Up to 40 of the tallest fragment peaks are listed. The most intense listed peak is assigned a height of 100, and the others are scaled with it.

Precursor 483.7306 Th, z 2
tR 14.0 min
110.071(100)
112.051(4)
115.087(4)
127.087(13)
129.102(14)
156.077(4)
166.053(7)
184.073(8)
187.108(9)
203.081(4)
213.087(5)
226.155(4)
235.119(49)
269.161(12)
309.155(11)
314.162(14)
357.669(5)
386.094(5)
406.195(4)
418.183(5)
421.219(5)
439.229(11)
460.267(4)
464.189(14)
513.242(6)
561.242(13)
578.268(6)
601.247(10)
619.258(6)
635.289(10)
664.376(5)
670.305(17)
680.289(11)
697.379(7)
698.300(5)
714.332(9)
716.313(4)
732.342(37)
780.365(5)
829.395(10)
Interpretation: HPPGHGDHL (secure)
PTMs: none | Molecular formula: C42H59N15O12 | Monoisotopic mass: 965.4468 Da | Intensity explained: 70% | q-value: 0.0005
Annotated peaks:
ion	m/z
H immonium	110.071
b(2)+	235.119
y(2)+	269.161
b(3)-H2O+	314.162
y(7)-H2O++	357.669
y(8)-H2O++	406.195
b(8)++	418.183
int(PGHGD)	464.189
int(PPGHGD)	561.242
y(5)+	578.268
int(PGHGDH)	601.247
y(6)+	635.289
a(7)+	670.305
b(7)-H2O+	680.289
b(7)+	698.300
y(7)-H2O+	714.332
y(7)+	732.342
y(8)+	829.395

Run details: The sample was taken from Homo sapiens. Experimental condition: material: lung tumor tissue; clinical group: non-small cell lung carcinoma; extract: MHC class I immunoprecipitation (W6/32), eluted peptides. Prep note: protease digestion skipped. Spectrometer: orbitrap.